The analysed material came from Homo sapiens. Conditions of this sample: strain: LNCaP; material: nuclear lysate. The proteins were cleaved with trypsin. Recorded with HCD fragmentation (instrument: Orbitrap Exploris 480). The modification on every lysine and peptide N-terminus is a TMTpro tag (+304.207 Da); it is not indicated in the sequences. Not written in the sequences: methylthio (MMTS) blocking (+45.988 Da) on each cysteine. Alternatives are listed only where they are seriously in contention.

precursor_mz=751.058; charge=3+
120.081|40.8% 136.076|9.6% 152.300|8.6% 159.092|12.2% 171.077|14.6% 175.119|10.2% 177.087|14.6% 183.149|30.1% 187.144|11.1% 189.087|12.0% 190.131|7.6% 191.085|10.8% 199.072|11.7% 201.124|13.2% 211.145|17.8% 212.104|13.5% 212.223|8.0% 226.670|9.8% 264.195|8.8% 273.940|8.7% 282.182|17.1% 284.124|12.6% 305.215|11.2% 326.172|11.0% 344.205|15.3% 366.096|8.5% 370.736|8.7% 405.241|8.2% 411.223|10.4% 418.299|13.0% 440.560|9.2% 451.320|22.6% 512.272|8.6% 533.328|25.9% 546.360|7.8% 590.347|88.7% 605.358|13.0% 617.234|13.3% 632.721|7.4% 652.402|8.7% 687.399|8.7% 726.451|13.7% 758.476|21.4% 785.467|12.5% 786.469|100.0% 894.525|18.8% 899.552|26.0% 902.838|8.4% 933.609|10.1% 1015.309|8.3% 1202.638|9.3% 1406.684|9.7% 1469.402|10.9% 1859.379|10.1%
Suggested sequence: IDGPVISESTPIAETIM[+15.9949]AS
Certainty: 90%
Elemental formula: C91[13C]7H164N20[15N]2O35S | Theoretical neutral mass: 2250.1626 Da | Intensity explained: 40% | Cleavages seen: 7 of 18 | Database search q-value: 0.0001 | Taxon: Homo sapiens | Precursor neutral mass: 2250.152 Da | Specificity: one end was not made by the enzyme | Order taken from the database: S7-M17, A18-S19
Annotated peaks:
120.081|40.8%[unassigned] 136.076|9.6%[unassigned] 152.300|8.6%[unassigned] 159.092|12.2%[unassigned] 171.077|14.6%[unassigned] 175.119|10.2%[unassigned] 177.087|14.6%[y2] 183.149|30.1%[unassigned] 187.144|11.1%[unassigned] 189.087|12.0%[unassigned] 190.131|7.6%[unassigned] 191.085|10.8%[unassigned] 199.072|11.7%[unassigned] 201.124|13.2%[unassigned] 211.145|17.8%[unassigned] 212.104|13.5%[unassigned] 212.223|8.0%[unassigned] 226.670|9.8%[unassigned] 264.195|8.8%[unassigned] 273.940|8.7%[unassigned] 282.182|17.1%[internal PIA] 284.124|12.6%[unassigned] 305.215|11.2%[tag ion] 326.172|11.0%[unassigned] 344.205|15.3%[unassigned] 366.096|8.5%[unassigned] 370.736|8.7%[unassigned] 405.241|8.2%[unassigned] 411.223|10.4%[internal PIAE] 418.299|13.0%[b1] 440.560|9.2%[unassigned] 451.320|22.6%[unassigned] 512.272|8.6%[internal PIAET] 533.328|25.9%[b2] 546.360|7.8%[unassigned] 590.347|88.7%[b3] 605.358|13.0%[unassigned] 617.234|13.3%[unassigned] 632.721|7.4%[unassigned] 652.402|8.7%[unassigned] 687.399|8.7%[b4] 726.451|13.7%[unassigned] 758.476|21.4%[a5] 785.467|12.5%[unassigned] 786.469|100.0%[b5] 894.525|18.8%[unassigned] 899.552|26.0%[b6] 902.838|8.4%[unassigned] 933.609|10.1%[unassigned] 1015.309|8.3%[unassigned] 1202.638|9.3%[unassigned] 1406.684|9.7%[unassigned] 1469.402|10.9%[unassigned] 1859.379|10.1%[unassigned]